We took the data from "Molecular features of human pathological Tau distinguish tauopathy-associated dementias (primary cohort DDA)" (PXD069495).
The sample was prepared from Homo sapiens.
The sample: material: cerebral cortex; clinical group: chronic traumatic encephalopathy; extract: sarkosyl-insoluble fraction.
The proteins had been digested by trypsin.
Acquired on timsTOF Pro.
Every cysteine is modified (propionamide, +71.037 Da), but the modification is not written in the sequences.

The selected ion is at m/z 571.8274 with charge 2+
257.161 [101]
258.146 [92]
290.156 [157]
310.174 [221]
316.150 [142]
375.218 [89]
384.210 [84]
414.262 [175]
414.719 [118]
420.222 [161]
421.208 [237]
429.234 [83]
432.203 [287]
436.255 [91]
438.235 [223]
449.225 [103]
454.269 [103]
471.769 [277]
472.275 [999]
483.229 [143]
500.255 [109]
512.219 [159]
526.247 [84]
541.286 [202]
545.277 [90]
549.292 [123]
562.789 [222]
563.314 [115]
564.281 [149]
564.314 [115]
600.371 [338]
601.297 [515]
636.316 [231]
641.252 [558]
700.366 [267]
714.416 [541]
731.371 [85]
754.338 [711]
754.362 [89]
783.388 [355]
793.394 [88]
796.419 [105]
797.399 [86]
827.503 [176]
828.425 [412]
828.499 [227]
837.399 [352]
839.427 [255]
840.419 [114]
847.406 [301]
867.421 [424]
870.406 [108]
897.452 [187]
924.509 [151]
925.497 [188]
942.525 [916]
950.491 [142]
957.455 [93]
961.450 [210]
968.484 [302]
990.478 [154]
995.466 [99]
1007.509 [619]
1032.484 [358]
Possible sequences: {"SIDLNKPIDK": "99%"}
Modifications: none
Calculated mass: 1141.6343 Da
Error: +5.2 ppm
Bond coverage: 6 of 9
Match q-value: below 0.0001
Protein: Dystrophia myotonica WD repeat-containing protein (DMWD, Q09019)
Location: 148-157
Observed mass: 1141.640 Da
Order not fixed by the main ion series: S1-I2, I8-K10
Ion assignments:
mz,ion
375.218,y3
472.275,y4
600.371,y5
714.416,y6
827.503,y7
942.525,y8
471.769,y8(2+)
316.150,b3
429.234,b4
454.269,y4-H2O
924.509,y8-H2O
925.497,y8-NH3
526.247,b5-NH3
563.314,prec-NH3(2+)